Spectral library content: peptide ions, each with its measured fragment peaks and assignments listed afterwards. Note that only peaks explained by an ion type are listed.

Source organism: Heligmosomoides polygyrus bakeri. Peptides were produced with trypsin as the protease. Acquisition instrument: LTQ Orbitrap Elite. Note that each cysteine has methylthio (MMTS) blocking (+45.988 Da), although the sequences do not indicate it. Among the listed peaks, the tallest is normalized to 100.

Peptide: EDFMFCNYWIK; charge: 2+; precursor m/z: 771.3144
104.052, 9 "imm(M)"
120.080, 63 "imm(F)"
129.101, 6 "y1-H2O"
136.075, 9 "imm(Y)"
147.112, 22 "y1"
159.089, 9 "imm(W)"
217.081, 14 "a2"
227.066, 16 "b2-H2O"
245.076, 67 "b2"
260.196, 13 "y2"
279.117, 9 "int. FM"
374.135, 28 "b3-H2O"
392.144, 43 "b3"
427.111, 13 "int. CNY"
446.274, 21 "y3"
505.175, 7 "b4-H2O"
872.377, 53 "y6"
1019.446, 100 "y7"
1150.485, 36 "y8"
Posterior probability: 0.99

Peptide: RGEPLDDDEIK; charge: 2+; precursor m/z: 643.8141
102.054, 7 "imm(E)"
130.084, 19 "y1-NH3"
147.112, 56 "y1"
260.195, 45 "y2"
343.172, 18 "b3"
371.230, 7 "y3-H2O"
389.240, 10 "y3"
504.270, 16 "y4"
619.297, 12 "y5"
634.810, 30 "precursor-H2O++"
668.337, 22 "b6"
783.364, 19 "b7"
898.392, 41 "b8"
944.461, 9 "y8"
999.437, 9 "a9"
1027.432, 100 "b9"
1112.524, 14 "y10-H2O"
1140.518, 41 "b10"
Posterior probability: 0.99

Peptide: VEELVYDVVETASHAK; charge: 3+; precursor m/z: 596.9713
102.054, 14 "imm(E)"
136.075, 55 "imm(Y)"
201.123, 100 "a2"
229.118, 90 "b2"
243.134, 40 "int. EL"
259.093, 19 "int. EE"
279.098, 17 "int. YD"
342.203, 17 "int. ELV"
358.161, 32 "b3"
363.183, 14 "y7-H2O++"
372.178, 23 "int. EEL"
442.242, 18 "y4"
471.247, 31 "b4"
513.280, 19 "y5"
570.315, 19 "b5"
610.302, 23 "y11++"
614.327, 43 "y6"
725.360, 12 "y7-H2O"
743.370, 73 "y7"
842.439, 61 "y8"
848.406, 19 "b7"
941.507, 19 "y9"
1056.533, 32 "y10"
1219.597, 44 "y11"
Posterior probability: 0.99